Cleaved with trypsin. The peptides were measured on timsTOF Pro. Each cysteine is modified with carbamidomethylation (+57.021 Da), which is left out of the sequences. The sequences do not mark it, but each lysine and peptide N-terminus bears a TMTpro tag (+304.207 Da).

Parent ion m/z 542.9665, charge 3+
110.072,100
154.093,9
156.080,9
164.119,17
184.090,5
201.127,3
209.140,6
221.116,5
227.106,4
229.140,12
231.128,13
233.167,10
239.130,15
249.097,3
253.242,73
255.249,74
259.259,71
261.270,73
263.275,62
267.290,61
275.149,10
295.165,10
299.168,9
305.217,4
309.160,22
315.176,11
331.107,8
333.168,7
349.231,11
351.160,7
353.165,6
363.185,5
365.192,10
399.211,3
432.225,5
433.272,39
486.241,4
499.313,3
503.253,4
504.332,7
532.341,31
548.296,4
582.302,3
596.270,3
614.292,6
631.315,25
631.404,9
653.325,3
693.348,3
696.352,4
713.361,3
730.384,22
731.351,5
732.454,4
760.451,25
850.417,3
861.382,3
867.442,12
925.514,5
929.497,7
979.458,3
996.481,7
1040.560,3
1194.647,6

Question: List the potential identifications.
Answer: QVVEHVQAQER, probability 99%

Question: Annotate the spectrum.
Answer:
110.072	immonium H
365.192	internal HVQ
433.272	b1
503.253	y4
532.341	b2
614.292	y5-NH3
631.315	y5
631.404	b3
713.361	y6-NH3
730.384	y6
732.454	a4
760.451	b4
850.417	y7-NH3
867.442	y7
979.458	y8-NH3
996.481	y8

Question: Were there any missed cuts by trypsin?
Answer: No site was missed.

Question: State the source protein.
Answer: Protein PML (A0A8C2LMX5), residues 281 to 291 (not unique: other genes encoding it, 2).

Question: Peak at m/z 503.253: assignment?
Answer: The ion y4 gives the peak at m/z 503.253; it corresponds to the last 4 residues (AQER), charge 1+.

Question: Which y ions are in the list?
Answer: y4, y5, y6, y7 and y8.